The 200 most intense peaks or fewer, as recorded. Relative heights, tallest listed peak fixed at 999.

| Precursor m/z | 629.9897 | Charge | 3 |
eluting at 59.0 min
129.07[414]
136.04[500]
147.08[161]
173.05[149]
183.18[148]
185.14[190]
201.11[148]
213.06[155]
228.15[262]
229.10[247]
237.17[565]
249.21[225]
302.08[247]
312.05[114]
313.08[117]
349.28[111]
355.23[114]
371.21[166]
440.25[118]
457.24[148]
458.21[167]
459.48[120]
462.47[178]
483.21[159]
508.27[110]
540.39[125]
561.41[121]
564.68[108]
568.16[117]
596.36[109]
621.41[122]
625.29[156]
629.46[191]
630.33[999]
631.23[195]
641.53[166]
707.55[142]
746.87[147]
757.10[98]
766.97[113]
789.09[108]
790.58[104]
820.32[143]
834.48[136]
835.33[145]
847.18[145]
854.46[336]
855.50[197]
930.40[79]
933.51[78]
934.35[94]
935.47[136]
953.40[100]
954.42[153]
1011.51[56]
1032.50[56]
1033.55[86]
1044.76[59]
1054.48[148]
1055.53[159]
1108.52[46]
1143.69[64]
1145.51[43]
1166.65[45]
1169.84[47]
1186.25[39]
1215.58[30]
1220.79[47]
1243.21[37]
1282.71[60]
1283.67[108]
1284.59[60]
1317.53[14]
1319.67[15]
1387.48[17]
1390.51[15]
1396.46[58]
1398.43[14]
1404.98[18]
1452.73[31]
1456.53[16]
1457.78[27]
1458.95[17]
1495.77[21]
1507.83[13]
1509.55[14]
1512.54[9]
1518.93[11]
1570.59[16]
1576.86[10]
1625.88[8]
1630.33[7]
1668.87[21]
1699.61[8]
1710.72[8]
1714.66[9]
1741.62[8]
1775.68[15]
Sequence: TYNNLDITVTQALEHR
How sure: highly likely
PTMs: none | Elemental formula: C81H130N24O28 | Calculated mass: 1886.9486 Da | Backbone bonds with an ion: 8 of 15 | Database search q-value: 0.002 | Residues the ladder does not order: Y2-L5, D6-I7, A12-E14, H15-R16
Assigned peaks: imm Y at 136.04 | a2 at 237.17 | y2 at 312.05 | b8-H2O(2+) at 459.48 | b10(2+) at 568.16 | y15(3+) at 596.36 | y5 at 625.29 | b14(2+) at 789.09 | b7 at 834.48 | y7 at 854.46 | y7 isotope at 855.50 | b8 at 935.47 | y8 at 953.40 | y9 at 1054.48 | y11 at 1282.71 | b12-NH3 at 1317.53 | b14 at 1576.86

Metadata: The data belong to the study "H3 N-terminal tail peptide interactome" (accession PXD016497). The analysed material came from Xenopus laevis. Enzymatic digestion was performed using trypsin. Tandem mass spectra were obtained on Orbitrap Fusion by means of HCD fragmentation. MS2 resolution: low (0.5 m/z tolerance).